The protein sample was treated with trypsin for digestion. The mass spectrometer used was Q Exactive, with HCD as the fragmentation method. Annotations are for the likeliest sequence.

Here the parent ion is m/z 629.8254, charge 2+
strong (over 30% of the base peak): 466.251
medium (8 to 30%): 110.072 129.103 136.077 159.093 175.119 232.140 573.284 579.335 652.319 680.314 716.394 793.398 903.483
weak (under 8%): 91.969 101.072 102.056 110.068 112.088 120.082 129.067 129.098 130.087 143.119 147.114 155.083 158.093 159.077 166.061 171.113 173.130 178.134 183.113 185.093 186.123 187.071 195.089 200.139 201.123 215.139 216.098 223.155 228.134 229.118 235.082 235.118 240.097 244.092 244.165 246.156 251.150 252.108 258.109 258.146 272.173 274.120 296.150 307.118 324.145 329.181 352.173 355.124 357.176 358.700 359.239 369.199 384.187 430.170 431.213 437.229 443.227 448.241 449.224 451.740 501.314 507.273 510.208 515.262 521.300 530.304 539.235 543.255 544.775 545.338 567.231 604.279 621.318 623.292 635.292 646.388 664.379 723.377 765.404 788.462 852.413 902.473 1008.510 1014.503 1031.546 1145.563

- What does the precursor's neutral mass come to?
  By the relation M = (m/z − 1.00728) × 2, M is 1257.636 Da.

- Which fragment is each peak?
  175.119: y1 +R
232.140: y2 +G
369.199: y3 +H
466.251: y4 +P
579.335: y5 +I
716.394: y6 +H
358.700: y6²⁺
902.473: y7 +W
451.740: y7²⁺
544.775: y9²⁺ +GE
1145.563: y10 +G
573.284: y10²⁺
171.113: b2 +IG
228.134: b3 +G
357.176: b4 +E
543.255: b5 +W
680.314: b6 +H
793.398: b7 +I
158.093: y1-NH3
352.173: y3-NH3
448.241: y4-H2O
449.224: y4-NH3
443.227: y7-NH3²⁺
143.119: a2
200.139: a3
329.181: a4
515.262: a5
652.319: a6
765.404: a7
159.077: internal GE-CO
187.071: internal GE
195.089: internal HG
223.155: internal HI-CO
235.118: internal PH
244.092: internal GGE
251.150: internal HI
296.150: internal WH-CO
324.145: internal WH
430.170: internal GGEW
437.229: internal WHI
510.208: internal GEWH
102.056: E immonium
110.072: H immonium
112.088: R-NH3 immonium
159.093: W immonium

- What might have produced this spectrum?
  1. IGGEWHIPHGR, 0.99

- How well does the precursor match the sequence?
  Calculated m/z: 629.8256; error: -0.4 ppm.

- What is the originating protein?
  Aldehyde-alcohol dehydrogenase (adhE, A0AAW4MWR8, Catenibacterium mitsuokai), residues 744 to 754 (not unique: other genes encoding it, 1).

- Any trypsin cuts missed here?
  It has none.

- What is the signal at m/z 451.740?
  m/z 451.740, ion y7²⁺, the last 7 residues (WHIPHGR), charge 2+.